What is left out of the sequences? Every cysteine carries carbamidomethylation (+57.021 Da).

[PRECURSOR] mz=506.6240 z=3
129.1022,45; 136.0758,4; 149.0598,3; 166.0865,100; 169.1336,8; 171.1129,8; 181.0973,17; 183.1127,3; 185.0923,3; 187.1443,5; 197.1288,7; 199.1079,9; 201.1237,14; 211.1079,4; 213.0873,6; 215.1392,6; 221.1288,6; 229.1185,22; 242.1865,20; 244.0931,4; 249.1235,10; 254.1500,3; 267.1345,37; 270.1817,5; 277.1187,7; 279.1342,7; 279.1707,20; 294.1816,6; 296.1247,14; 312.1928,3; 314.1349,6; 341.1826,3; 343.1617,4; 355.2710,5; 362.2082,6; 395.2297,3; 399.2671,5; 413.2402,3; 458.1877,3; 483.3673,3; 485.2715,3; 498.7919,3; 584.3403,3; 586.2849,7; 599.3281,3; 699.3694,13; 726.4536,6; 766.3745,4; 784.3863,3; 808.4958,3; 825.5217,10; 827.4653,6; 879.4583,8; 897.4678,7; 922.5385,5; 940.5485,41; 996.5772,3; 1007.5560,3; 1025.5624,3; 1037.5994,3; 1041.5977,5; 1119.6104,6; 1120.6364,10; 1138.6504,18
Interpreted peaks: 166.0865 = y1; 267.1345 = y2; 242.1865 = b2; 355.2710 = b3; 483.3673 = b4; 726.4536 = b6; 825.5217 = b7; 940.5485 = b8; 1037.5994 = b9; 1138.6504 = b10; 249.1235 = y2-H2O; 362.2082 = y3-H2O; 169.1336 = b3-H2O^2; 808.4958 = b7-NH3; 922.5385 = b8-H2O; 1120.6364 = b10-H2O; 171.1129 = int(PT-CO); 181.0973 = int(PT-H2O); 185.0923 = int(DP-CO); 187.1443 = int(TL-CO); 197.1288 = int(TL-H2O); 199.1079 = int(PT); 201.1237 = int(EV-CO); 211.1079 = int(EV-H2O); 213.0873 = int(DP); 215.1392 = int(TL); 229.1185 = int(EV); 244.0931 = int(NE); 294.1816 = int(PTL-H2O); 296.1247 = int(DPT-H2O); 312.1928 = int(PTL); 314.1349 = int(DPT); 343.1617 = int(NEV); 413.2402 = int(PTLT); 458.1877 = int(NEVD); 485.2715 = int(IKNE)
Leading candidate: IKIKNEVDPTLTF, 98%
PTMs: none
Molecular formula: C70H116N16O21
Theoretical neutral mass: 1516.8501 Da
Share of listed intensity explained: 69%
Cleavages seen: 10 of 12
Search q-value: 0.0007
Protein match: Succinate dehydrogenase [ubiquinone] iron-sulfur subunit, mitochondrial (sdhb-1, Q09545)
Protein positions: 91-103
Measured neutral mass: 1516.850 Da
Residues whose order the peaks leave open: I1-K2, N5-E6

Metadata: The sample material stems from Caenorhabditis elegans. Sample conditions: strain: syp-4::ha(ie29); gfp::cosa-1(meIs8); genotype: HA-tagged SYP-4, GFP-tagged COSA-1; material: meiotic nuclei from germline; time: young adult (48 hours after L1); medium: peptone-enriched nematode growth medium with E. coli OP50; treatment: bait: anti-HA antibody (SYP-4::HA); extract: anti-HA immunoprecipitation, in-gel digestion. Proteolysis was carried out with chymotrypsin.